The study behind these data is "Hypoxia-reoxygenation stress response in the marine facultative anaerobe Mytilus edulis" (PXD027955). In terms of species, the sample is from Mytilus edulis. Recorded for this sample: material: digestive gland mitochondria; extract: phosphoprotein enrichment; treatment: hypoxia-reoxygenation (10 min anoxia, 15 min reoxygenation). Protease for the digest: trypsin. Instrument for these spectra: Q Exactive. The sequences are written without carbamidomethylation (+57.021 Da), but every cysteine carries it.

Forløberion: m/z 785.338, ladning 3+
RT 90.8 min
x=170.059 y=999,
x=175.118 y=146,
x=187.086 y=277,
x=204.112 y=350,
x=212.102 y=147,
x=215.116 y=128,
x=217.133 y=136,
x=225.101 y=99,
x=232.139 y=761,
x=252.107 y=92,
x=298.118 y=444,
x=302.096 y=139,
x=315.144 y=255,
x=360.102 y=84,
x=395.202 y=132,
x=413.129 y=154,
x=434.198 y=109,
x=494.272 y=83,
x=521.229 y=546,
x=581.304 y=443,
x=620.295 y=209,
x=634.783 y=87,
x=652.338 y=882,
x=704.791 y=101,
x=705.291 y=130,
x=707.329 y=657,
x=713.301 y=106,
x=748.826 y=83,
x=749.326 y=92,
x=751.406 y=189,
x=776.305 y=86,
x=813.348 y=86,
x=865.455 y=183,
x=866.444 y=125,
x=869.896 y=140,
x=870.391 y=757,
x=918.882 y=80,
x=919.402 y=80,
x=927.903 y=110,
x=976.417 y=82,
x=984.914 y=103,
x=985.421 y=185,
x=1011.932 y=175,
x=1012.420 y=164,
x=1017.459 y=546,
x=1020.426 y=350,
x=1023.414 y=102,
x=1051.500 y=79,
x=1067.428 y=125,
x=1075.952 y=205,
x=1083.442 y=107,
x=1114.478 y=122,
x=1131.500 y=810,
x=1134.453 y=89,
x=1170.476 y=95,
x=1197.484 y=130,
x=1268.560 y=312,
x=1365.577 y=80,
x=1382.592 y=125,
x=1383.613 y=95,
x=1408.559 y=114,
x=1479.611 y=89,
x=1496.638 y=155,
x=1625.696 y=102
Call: WQADDLENNHNFYSVSSDGR
ID confidence: 0.99
Also possible: -
Calculated monoisotopic mass: 2352.9996 Da; Matched intensity: 55%; Cleavages seen: 16 of 19; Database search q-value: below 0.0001; Protein: DNAI1 (MEDL_55957, A0A8S3UJ48); Position in protein: 450-469; Observed mass: 2352.992 Da; Order not shown by the fragments: W1-Q2, S17-D18
Explained peaks: [(175.118, "y(1)"), (232.139, "y(2)"), (252.107, "internal NH"), (298.118, "b(2)-NH3"), (302.096, "internal ADD"), (315.144, "b(2)"), (434.198, "y(4)"), (521.229, "y(5)"), (620.295, "y(6)"), (634.783, "y(11)²⁺"), (707.329, "y(7)"), (748.826, "y(13)²⁺"), (749.326, "y(13)²⁺+i"), (813.348, "y(14)²⁺"), (869.896, "y(15)²⁺"), (870.391, "y(8)"), (918.882, "y(16)-NH3²⁺"), (984.914, "y(17)²⁺"), (985.421, "y(17)²⁺+i"), (1017.459, "y(9)"), (1020.426, "y(18)²⁺"), (1075.952, "y(19)-NH3²⁺"), (1114.478, "y(10)-NH3"), (1131.500, "y(10)"), (1268.560, "y(11)"), (1365.577, "y(12)-NH3"), (1382.592, "y(12)"), (1479.611, "y(13)-NH3"), (1496.638, "y(13)"), (1625.696, "y(14)")]